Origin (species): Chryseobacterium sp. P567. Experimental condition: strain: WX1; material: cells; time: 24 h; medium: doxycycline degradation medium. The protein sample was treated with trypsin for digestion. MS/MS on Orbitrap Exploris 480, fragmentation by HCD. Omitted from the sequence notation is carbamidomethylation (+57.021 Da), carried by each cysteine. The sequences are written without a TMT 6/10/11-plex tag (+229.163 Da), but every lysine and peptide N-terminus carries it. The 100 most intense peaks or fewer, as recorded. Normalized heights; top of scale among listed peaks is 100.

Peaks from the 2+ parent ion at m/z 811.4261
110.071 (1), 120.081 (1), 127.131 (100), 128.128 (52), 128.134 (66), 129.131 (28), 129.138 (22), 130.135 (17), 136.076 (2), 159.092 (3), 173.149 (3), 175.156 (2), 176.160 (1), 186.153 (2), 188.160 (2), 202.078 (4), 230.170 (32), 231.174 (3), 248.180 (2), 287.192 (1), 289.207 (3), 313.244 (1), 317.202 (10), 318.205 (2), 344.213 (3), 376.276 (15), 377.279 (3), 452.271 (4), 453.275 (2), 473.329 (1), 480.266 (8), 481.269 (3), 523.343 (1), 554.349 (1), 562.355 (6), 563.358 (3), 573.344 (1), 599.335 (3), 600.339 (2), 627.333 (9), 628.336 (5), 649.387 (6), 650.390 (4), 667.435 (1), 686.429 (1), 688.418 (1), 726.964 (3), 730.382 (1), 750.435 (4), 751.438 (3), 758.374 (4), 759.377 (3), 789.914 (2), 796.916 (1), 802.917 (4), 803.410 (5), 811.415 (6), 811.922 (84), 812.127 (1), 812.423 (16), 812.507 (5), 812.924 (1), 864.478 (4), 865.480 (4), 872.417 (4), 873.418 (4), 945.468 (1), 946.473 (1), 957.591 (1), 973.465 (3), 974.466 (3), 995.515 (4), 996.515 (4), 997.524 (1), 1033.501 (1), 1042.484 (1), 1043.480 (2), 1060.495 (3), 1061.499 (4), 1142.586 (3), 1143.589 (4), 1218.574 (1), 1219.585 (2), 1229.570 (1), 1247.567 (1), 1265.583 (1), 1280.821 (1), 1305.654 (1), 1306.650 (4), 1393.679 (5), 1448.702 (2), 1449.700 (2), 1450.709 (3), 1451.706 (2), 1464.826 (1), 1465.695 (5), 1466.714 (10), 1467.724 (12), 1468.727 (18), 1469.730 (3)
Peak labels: 376.276 (y1 +K), 562.355 (y2 +W), 649.387 (y3 +S), 750.435 (y4 +T), 864.478 (y5 +N), 995.515 (y6 +M), 1142.586 (y7 +F), 1305.654 (y8 +Y), 317.202 (b1 +S), 480.266 (b2 +Y), 627.333 (b3 +F), 758.374 (b4 +M), 872.417 (b5 +N), 973.465 (b6 +T), 1060.495 (b7 +S), 1042.484 (b7-H2O), 1043.480 (b7-NH3), 289.207 (a1), 452.271 (a2), 599.335 (a3), 730.382 (a4), 945.468 (a6), 802.917 (precursor-NH3++), 120.081 (imm(F)), 136.076 (imm(Y)), 159.092 (imm(W)), 230.170 (intact tag), 127.131 (tag reporter), 128.128 (tag reporter), 128.134 (tag reporter), 129.131 (tag reporter), 129.138 (tag reporter), 130.135 (tag reporter), 231.174 (intact tag M+1), 318.205 (b1 M+1), 377.279 (y1 M+1), 453.275 (a2 M+1), 481.269 (b2 M+1), 563.358 (y2 M+1), 600.339 (a3 M+1), 628.336 (b3 M+1), 650.390 (y3 M+1), 751.438 (y4 M+1), 759.377 (b4 M+1), 865.480 (y5 M+1), 946.473 (a6 M+1), 974.466 (b6 M+1), 996.515 (y6 M+1), 997.524 (y6 M+2), 1061.499 (b7 M+1)
Peptide candidates:
1. SYFMNTSWK: 0.99
Mods: only the fixed ones | Formula: C70[13C]8H114N14[15N]2O19S | Cleavages seen: 8 of 8 | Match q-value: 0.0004 | Neutral mass: 1620.838 Da | Stretches of unproven order: none